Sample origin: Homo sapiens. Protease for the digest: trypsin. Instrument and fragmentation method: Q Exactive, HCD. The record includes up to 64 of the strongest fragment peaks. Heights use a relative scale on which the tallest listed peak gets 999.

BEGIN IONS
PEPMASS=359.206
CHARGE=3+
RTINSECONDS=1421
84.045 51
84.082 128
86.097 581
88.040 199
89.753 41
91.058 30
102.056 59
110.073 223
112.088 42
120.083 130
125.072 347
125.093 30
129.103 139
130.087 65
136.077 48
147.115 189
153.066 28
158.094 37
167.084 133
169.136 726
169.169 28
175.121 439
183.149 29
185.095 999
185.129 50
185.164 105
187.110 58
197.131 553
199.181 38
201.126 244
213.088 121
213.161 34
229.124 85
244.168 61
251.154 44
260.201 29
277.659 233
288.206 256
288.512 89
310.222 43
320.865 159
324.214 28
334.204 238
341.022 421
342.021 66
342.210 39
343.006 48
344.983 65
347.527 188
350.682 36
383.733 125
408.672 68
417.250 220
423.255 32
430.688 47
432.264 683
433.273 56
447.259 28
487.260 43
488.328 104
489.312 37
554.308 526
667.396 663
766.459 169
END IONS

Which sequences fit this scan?
- DPPVIHELR	0.99

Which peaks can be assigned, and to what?
84.045 E-H2O immonium
86.097 L/I immonium
88.040 a1+
102.056 E immonium
110.073 H immonium
112.088 R-NH3 immonium
158.094 y1-NH3+
169.136 int PV-CO
175.121 y1+
185.095 a2+
197.131 int PV
213.088 b2+
213.161 int VI
251.154 int IH
277.659 y4++
288.206 y2+
288.512 y7+++
320.865 y8+++
334.204 y5++
383.733 y6++
417.250 y3+
423.255 y7-H2O++
432.264 y7++
554.308 y4+
667.396 y5+
766.459 y6+